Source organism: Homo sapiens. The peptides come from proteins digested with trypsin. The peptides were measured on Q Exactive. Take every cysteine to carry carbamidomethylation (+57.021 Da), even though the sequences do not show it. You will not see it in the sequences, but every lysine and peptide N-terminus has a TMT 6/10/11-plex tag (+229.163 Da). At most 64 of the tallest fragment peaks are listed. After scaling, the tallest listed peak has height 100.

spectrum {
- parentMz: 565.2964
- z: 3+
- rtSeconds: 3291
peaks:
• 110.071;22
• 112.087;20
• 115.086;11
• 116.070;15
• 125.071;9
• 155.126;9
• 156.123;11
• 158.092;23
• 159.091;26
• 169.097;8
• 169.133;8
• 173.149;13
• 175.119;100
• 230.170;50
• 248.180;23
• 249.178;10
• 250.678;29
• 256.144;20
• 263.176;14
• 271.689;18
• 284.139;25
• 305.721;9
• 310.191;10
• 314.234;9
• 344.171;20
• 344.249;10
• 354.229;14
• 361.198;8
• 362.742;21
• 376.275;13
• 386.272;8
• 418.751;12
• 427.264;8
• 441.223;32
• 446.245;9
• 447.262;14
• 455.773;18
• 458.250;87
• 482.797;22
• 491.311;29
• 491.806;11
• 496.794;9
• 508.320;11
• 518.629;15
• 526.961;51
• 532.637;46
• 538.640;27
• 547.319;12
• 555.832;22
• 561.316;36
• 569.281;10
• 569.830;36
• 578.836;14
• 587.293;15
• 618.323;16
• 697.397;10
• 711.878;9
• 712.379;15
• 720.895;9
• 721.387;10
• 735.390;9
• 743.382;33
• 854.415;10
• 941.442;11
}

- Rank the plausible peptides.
  RRLS(ph)EGVEPWR
Certainty: 0.99
Competing matches: none

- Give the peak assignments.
  imm(R-NH3) 112.09, y1-NH3 158.09, imm(W) 159.09, y1 175.12, cleaved tag 230.17, internal PW-CO 256.14, b2-NH3(2+) 263.18, b2(2+) 271.69, internal PW 284.14, y2-NH3 344.17, y2 361.20, b4-H3PO4(2+) 362.74, b1 386.27, b5-H3PO4(2+) 427.26, y3-NH3 441.22, b6-H3PO4(2+) 455.77, y3 458.25, prec-H3PO4(3+) 532.64, y4-H2O 569.28, b8-H3PO4(2+) 569.83, y4 587.29, y6 743.38, y7-H2O 854.42, y8-H3PO4 941.44

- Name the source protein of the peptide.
  Histone acetyltransferase KAT6A (KAT6A, Q92794), residues 938 to 948.

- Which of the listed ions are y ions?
  y1, y2, y3, y4 and y6.